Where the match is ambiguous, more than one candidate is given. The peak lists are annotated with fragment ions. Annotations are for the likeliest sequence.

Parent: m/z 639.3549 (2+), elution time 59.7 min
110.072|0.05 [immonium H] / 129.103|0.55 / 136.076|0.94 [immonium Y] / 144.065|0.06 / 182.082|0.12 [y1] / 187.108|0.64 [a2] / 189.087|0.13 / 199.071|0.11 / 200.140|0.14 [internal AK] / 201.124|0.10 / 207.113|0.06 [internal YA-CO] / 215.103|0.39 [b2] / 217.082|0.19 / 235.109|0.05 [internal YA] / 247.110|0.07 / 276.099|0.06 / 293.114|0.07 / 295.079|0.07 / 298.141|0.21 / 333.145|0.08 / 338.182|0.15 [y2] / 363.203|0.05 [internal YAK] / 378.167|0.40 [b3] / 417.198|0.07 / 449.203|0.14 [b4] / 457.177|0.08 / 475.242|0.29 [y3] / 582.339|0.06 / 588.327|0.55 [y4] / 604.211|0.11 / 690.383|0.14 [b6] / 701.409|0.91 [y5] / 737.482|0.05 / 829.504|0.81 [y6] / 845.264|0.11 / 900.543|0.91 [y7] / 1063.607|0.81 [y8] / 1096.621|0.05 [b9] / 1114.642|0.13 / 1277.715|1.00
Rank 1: DVYAKLLHRY - 0.99
Theoretical neutral mass: 1276.6928 Da
Matched intensity: 70%
Bond coverage: 8 of 9
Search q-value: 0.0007
Protein: F-box only protein 31 (FBXO31, Q5XUX0)
Residues: 133-142
Observed mass: 1276.695 Da

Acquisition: Organism(s): Homo sapiens. Sample conditions: extract: MHC class I immunoprecipitated peptides. No digest: the peptides were measured without adding a protease. Measured on orbitrap.